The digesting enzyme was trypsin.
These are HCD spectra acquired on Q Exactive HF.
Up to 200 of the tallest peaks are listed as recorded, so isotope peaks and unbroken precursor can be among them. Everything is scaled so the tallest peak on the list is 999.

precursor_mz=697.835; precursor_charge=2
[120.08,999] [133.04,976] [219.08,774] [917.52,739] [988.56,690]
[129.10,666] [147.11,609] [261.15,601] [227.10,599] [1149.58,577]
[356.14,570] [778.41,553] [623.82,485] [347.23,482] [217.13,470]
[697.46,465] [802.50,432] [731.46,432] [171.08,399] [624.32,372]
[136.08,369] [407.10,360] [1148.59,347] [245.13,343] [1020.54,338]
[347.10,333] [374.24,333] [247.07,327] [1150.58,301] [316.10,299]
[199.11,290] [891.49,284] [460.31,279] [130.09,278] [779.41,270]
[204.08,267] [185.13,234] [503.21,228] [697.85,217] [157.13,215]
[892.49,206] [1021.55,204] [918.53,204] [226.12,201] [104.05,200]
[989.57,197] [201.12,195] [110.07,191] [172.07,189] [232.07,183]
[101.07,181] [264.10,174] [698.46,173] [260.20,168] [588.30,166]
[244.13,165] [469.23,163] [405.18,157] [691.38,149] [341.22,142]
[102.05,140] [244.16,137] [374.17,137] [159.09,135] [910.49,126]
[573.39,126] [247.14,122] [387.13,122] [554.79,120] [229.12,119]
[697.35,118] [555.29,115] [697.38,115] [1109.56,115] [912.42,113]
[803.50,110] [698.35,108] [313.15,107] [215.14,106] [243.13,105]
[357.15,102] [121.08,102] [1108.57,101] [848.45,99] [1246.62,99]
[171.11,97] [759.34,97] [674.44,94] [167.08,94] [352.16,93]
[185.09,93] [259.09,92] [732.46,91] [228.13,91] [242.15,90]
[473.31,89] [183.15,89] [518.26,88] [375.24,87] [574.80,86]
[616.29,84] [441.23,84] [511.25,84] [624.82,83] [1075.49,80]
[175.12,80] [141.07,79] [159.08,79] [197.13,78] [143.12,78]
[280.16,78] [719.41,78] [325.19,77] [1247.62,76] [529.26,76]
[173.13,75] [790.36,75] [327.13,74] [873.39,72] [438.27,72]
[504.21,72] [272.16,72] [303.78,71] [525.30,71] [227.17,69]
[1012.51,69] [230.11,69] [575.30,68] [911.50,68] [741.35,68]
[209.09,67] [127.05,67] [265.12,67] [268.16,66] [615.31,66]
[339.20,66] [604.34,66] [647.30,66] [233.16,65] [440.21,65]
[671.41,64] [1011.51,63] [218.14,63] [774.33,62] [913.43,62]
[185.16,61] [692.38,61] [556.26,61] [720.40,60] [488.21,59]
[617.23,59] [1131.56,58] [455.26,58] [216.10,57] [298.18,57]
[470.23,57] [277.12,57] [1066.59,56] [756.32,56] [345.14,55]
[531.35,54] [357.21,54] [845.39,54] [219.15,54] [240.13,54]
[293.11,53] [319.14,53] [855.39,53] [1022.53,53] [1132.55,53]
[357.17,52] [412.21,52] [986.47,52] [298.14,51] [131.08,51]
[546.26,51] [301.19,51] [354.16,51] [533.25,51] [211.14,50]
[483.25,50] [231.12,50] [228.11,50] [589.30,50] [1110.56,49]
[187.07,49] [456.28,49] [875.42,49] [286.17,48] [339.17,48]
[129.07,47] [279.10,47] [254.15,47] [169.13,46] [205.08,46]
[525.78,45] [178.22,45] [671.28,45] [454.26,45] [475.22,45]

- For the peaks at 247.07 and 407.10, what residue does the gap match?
  Gap: 160.03 | Match: cysteine (C) with carbamidomethylation | Residue mass: 160.03

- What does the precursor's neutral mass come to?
  1393.655 Da; that is (m/z − 1.00728) times 2.

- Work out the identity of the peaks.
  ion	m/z
y1 +K	147.11
y2 +L	260.20
y3 +S	347.23
y4 +I	460.31
y5 +I	573.39
y6 +T	674.44
y7 +G	731.46
y8 +A	802.50
y9 +D	917.52
y10 +A	988.56
y11 +C(cam)	1148.59
y11 2+	574.80
b2 +DM	247.07
b3 +C(cam)	407.10
y1-H2O	129.10
y1-NH3	130.09
y11-NH3	1131.56
a2	219.08
internal AGT	230.11
internal GTI-H2O	254.15
internal GTI	272.16
internal DAGT	345.14
internal C(cam)AD	347.10
imm(M)	104.05
imm(C(cam))	133.04
y11 2+ M+1	575.30
y7 M+1	732.46
y8 M+1	803.50
y9 M+1	918.53
y10 M+1	989.57

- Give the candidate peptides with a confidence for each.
  DMC(cam)ADAGTIISLK
Match probability: 0.99

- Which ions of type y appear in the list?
  y1, y2, y3, y4, y5, y6, y7, y8, y9, y10 and y11.